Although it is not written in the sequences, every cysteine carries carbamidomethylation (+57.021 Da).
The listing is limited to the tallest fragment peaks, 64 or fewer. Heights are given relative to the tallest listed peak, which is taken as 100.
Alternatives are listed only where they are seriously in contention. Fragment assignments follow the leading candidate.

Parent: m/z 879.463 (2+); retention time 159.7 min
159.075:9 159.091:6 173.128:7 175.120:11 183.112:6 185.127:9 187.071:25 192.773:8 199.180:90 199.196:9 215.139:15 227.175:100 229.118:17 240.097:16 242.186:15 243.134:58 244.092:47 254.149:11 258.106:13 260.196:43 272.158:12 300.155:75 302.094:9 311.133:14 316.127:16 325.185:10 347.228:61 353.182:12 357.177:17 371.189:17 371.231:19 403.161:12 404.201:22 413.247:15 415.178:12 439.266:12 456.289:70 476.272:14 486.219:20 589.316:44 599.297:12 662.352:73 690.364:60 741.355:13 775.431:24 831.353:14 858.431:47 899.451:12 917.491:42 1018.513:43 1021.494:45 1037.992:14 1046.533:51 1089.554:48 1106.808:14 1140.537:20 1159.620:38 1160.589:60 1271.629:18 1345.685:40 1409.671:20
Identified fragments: 159.091: Imm-W; 199.180: a2; 227.175: b2; 242.186: y2-18; 260.196: y2; 347.228: y3; 353.182: int(LEQ-18); 357.177: int(NEI); 371.189: int(LEQ); 403.161: int(WES); 476.272: y4; 662.352: y5; 775.431: y6; 1018.513: y8; 1089.554: y9; 1160.589: y10; 1271.629: y11-17
Potential peptides:
1) LLLEQAANEIWESIK at M+1 - 0.50
2) LLLEQ(deam)AANEIWESIK - 0.35
Organism: Homo sapiens

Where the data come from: Species: Homo sapiens. Experimental condition: material: monocyte culture supernatant (secretome); method: SDS-PAGE in-gel digest, nanoLC-MS/MS Q Exactive HCD, label-free. The protease used was trypsin. Fragmentation was done with HCD.